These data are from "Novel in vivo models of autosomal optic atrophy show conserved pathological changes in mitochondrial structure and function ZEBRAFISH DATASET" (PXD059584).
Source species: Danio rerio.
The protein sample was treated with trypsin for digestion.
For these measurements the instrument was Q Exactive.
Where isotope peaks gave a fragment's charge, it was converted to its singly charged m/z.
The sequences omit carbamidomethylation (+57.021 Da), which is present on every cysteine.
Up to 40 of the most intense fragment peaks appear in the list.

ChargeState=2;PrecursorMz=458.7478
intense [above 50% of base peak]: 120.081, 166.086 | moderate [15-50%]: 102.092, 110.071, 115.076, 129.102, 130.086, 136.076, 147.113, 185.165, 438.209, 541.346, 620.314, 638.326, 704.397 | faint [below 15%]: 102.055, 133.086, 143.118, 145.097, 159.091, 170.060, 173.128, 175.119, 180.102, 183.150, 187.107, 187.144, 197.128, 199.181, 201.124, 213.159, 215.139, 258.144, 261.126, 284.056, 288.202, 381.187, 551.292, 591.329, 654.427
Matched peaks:
110.071,Imm-H
120.081,Imm-F
145.097,a2
166.086,y1
258.144,int. GIS
381.187,b4
438.209,b5
551.292,b6
620.314,b7-H2O
638.326,b7
Plausible peptides:
* TAAHGISLF [secure]
PTMs: none; Elemental formula: C42H65N11O12; Precursor error: -0.4 ppm; Share of listed intensity explained: 40%; Cleavages seen: 5 of 8; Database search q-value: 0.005; Protein: Long-chain specific acyl-CoA dehydrogenase, mitochondrial (acadl, Q7ZYX3); Residues: 237-245; Specificity: one end was not made by the enzyme